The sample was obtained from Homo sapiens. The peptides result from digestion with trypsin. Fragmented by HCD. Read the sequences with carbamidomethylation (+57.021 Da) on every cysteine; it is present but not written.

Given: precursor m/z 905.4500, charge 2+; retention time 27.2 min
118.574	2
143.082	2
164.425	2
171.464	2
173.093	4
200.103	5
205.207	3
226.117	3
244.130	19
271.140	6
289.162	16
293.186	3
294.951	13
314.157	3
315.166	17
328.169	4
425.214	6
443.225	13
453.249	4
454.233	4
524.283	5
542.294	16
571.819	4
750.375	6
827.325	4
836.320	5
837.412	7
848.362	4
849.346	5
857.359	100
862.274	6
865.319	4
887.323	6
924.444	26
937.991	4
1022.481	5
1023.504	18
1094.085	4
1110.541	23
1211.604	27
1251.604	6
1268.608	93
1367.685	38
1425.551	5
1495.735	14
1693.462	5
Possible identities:
1) TAAAQVGTSVSSATNTSTR [0.99]
Mods: none; Elemental formula: C71H124N24O31; Error: -0.5 ppm; Cleavages seen: 10 of 18; Taxon: Homo sapiens; Residues whose order the peaks leave open: T1-A2, G7-T8, A13-R19
Labelled peaks:
- int(AA), 143.082
- b2+, 173.093
- int(AQ), 200.103
- b3-H2O+, 226.117
- b3+, 244.130
- int(AAQ), 271.140
- b4+, 315.166
- b5-H2O+, 425.214
- b5+, 443.225
- b6-H2O+, 524.283
- b6+, 542.294
- y7+, 750.375
- y8+, 837.412
- y9+, 924.444
- y10+, 1023.504
- y11+, 1110.541
- y13+, 1268.608
- y14+, 1367.685
- y15+, 1495.735